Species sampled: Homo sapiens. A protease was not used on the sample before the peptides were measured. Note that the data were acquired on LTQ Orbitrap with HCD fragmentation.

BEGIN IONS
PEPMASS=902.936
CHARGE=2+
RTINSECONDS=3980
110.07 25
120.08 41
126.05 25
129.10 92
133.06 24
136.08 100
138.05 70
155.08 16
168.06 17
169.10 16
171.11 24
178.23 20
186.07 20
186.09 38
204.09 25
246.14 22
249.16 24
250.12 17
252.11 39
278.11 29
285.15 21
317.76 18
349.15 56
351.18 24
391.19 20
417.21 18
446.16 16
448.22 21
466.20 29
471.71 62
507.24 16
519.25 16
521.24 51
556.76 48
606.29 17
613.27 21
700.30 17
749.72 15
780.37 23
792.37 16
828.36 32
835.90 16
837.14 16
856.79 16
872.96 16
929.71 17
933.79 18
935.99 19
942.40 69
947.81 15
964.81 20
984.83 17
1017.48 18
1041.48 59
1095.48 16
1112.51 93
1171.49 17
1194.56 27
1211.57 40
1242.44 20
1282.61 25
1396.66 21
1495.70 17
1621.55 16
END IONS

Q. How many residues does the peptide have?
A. 16 amino acid residues.

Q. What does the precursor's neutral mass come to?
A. In daltons, 1803.857, from (m/z − 1.00728) × 2.

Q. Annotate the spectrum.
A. immonium Y (136.08) | b(10) (1112.51) | b(8) (942.40) | b(8)++ (471.71) | b(9) (1041.48) | int. ANY (349.15) | b(9)++ (521.24) | b(10)++ (556.76) | immonium F (120.08) | b(11) (1211.57) | b(2) (252.11) | int. AN (186.09) | b(7) (828.36) | b(4) (466.20) | int. NY (278.11) | b(11)-NH3 (1194.56) | immonium H (110.07) | b(12) (1282.61) | b(3) (351.18) | y(1) (133.06) | int. VA (171.11) | b(14)++ (780.37) | y(2) (246.14) | b(13) (1396.66) | b(5) (613.27) | int. NVA (285.15) | int. VANY (448.22) | y(3)-H2O (391.19) | int. NY-CO (250.12) | b(11)++ (606.29) | b(6) (700.30) | b(10)-NH3 (1095.48)

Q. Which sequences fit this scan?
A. NHVDFSQNVAVANYIN
Confidence: near certain
Next best: none found